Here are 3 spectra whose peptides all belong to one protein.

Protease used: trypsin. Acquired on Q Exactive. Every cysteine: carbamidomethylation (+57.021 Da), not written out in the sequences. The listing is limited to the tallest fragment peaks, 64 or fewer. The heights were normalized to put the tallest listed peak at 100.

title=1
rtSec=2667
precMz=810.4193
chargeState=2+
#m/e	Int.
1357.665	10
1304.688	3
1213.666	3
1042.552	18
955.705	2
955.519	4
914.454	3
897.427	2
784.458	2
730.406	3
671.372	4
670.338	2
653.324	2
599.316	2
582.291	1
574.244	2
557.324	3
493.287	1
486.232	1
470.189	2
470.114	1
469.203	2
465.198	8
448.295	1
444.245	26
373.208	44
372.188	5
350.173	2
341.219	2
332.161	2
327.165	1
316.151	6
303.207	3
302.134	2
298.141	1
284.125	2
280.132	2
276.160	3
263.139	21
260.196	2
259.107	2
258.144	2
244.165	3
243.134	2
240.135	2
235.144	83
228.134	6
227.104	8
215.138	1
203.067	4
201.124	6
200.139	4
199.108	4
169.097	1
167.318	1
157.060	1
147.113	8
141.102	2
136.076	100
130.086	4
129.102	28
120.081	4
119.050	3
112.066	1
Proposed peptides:
1. YVSDISGNLNIAPEK (99%)
Peak identities: {"129.102": "y1-H2O", "130.086": "y1-NH3", "136.076": "Y immonium", "141.102": "int. AP-CO", "147.113": "y1", "169.097": "int. AP", "199.108": "int. PE-CO", "200.139": "int. NL-CO", "201.124": "int. IS", "203.067": "int. SD", "227.104": "int. PE", "228.134": "int. NL", "235.144": "a2", "258.144": "y2-H2O", "263.139": "b2", "284.125": "int. VSD-H2O", "298.141": "int. APE", "302.134": "int. VSD", "316.151": "int. SDI", "332.161": "b3-H2O", "341.219": "int. LNI", "350.173": "b3", "372.188": "int. ISGN", "373.208": "y3", "444.245": "y4", "465.198": "b4", "557.324": "y5", "671.372": "y6", "784.458": "y7", "955.519": "y9", "1042.552": "y10"}

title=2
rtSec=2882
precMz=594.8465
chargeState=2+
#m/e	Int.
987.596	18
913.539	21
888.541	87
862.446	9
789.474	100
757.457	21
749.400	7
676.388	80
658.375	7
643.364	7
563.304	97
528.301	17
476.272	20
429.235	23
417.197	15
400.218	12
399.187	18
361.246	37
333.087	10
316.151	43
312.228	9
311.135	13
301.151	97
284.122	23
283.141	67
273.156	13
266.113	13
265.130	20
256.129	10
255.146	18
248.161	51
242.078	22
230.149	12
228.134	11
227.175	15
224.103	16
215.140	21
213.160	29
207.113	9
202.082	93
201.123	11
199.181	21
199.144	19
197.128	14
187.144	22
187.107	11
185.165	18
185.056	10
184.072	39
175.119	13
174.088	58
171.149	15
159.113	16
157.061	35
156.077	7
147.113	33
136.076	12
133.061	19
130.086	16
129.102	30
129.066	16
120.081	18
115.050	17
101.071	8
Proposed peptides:
1. NSVVLISDLTK (99%)
Peak identities: {"129.102": "y1-H2O", "130.086": "y1-NH3", "147.113": "y1", "159.113": "int. SV-CO", "171.149": "int. VV-CO", "174.088": "a2", "184.072": "b2-H2O", "185.056": "b2-NH3", "185.165": "int. VL-CO", "187.107": "int. SV", "187.144": "int. LT-CO", "197.128": "int. LT-H2O", "199.144": "int. VV", "199.181": "int. LI-CO", "201.123": "int. IS", "202.082": "b2", "213.160": "int. VL", "215.140": "int. LT", "227.175": "int. LI", "230.149": "y2-H2O", "248.161": "y2", "273.156": "a3", "283.141": "b3-H2O", "284.122": "b3-NH3", "301.151": "b3", "312.228": "int. VVL", "316.151": "int. ISD", "361.246": "y3", "400.218": "b4", "417.197": "int. SDLT", "429.235": "int. LISD", "476.272": "y4", "563.304": "y5", "658.375": "y6-H2O", "676.388": "y6", "789.474": "y7", "888.541": "y8"}

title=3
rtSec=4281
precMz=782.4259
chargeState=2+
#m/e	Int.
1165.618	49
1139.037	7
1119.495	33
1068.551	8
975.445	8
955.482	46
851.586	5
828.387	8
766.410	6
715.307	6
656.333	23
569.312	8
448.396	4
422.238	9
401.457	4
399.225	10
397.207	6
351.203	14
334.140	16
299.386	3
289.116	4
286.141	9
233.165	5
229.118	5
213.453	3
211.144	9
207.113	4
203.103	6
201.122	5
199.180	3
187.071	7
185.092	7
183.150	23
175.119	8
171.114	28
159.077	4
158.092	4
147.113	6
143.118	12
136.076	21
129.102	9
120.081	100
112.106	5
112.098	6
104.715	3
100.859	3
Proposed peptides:
1. IGIDPLGEISFAGFK (99%)
Peak identities: {"120.081": "F immonium", "129.102": "y1-H2O", "143.118": "a2", "147.113": "y1", "159.077": "int. GE-CO", "171.114": "b2", "183.150": "int. PL-CO", "187.071": "int. GE", "201.122": "int. IS", "211.144": "int. PL", "229.118": "int. ID", "286.141": "int. GID", "351.203": "y3", "397.207": "int. PLGE", "399.225": "b4", "422.238": "y4", "569.312": "y5", "656.333": "y6", "955.482": "y9", "1165.618": "y11"}

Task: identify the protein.
Signal peptide peptidase SppA (sppA, S5ZZ90, Treponema pedis).

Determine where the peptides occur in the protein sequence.
NSVVLISDLTK (91-101), IGIDPLGEISFAGFK (168-182), YVSDISGNLNIAPEK (238-252).

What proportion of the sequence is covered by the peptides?
41 of 610 residues; coverage 7%.